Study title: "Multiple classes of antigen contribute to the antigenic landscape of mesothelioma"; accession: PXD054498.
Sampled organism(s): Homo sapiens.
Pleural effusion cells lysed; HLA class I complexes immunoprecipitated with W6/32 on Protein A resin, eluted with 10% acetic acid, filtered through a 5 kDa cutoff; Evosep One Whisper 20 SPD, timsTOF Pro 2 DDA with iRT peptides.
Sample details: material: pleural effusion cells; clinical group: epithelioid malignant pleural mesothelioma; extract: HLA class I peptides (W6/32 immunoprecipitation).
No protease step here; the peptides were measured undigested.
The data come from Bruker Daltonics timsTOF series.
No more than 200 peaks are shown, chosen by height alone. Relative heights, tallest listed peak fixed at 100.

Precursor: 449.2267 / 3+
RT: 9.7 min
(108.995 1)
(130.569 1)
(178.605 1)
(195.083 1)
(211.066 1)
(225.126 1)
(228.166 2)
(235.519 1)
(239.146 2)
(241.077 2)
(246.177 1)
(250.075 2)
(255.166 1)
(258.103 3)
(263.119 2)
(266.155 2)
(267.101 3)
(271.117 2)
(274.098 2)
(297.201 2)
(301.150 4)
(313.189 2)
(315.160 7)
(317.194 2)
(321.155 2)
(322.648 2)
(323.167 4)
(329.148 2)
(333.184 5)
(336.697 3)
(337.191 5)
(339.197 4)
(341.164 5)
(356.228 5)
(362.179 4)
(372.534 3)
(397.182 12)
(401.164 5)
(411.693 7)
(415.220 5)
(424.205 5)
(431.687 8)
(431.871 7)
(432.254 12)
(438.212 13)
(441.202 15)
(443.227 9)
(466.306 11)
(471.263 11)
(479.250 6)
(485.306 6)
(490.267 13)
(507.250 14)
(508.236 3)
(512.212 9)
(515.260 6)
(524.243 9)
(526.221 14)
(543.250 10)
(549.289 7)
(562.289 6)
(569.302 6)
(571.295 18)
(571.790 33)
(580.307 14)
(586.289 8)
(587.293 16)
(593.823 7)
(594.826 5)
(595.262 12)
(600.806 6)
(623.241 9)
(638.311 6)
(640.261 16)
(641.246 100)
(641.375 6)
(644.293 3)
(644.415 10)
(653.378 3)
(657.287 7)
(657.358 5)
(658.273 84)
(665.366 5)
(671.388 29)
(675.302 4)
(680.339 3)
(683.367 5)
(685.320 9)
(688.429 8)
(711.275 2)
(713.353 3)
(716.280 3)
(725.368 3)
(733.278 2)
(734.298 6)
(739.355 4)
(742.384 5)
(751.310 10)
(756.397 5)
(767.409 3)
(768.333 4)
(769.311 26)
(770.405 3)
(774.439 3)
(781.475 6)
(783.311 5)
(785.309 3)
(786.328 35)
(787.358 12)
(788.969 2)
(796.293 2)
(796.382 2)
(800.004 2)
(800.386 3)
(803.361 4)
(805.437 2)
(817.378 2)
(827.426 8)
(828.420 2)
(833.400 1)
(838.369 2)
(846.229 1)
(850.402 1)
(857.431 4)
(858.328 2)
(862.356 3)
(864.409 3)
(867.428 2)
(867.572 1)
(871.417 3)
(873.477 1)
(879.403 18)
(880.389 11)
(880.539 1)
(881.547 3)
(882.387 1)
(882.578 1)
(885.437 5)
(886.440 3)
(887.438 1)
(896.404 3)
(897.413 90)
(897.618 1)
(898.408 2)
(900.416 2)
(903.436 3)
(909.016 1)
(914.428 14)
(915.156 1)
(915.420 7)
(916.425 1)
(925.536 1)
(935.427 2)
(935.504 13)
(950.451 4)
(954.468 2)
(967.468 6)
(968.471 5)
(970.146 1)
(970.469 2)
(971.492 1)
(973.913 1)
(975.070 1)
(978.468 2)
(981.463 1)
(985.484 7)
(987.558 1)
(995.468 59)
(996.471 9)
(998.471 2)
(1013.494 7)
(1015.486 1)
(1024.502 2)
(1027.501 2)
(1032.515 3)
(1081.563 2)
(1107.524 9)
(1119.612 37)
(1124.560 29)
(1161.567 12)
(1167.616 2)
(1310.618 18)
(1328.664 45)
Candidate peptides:
1. QEREDQKVKW (confidence 99%)
Modified residues: none
Formula: C58H92N18O19
Cleavages seen: 7 of 9
Taxon: Homo sapiens
Neutral mass: 1344.658 Da
Ion assignments: 228.17 (int KV), 241.08 (b_2-NH3), 258.10 (b_2), 263.12 (b_4-H2O^2+), 333.18 (y_2), 356.23 (int QKV), 397.18 (b_3-NH3), 415.22 (y_3-NH3), 432.25 (y_3), 443.23 (precursor-H2O^3+), 507.25 (b_8^2+), 515.26 (a_4), 526.22 (b_4-NH3), 543.25 (b_4), 562.29 (b_9-H2O^2+), 571.30 (b_9^2+), 600.81 (y_9-NH3^2+), 640.26 (b_5-H2O), 641.25 (b_5-NH3), 658.27 (b_5), 671.39 (y_5-NH3), 768.33 (b_6-H2O), 769.31 (b_6-NH3), 786.33 (b_6), 886.44 (a_7), 887.44 (a_7 isotope), 896.40 (b_7-H2O), 897.41 (b_7-NH3), 898.41 (b_7-NH3 isotope), 914.43 (b_7), 915.42 (b_7 isotope), 916.43 (b_7 2nd isotope), 985.48 (a_8), 995.47 (b_8-H2O), 996.47 (b_8-H2O isotope), 1013.49 (b_8), 1124.56 (b_9-NH3)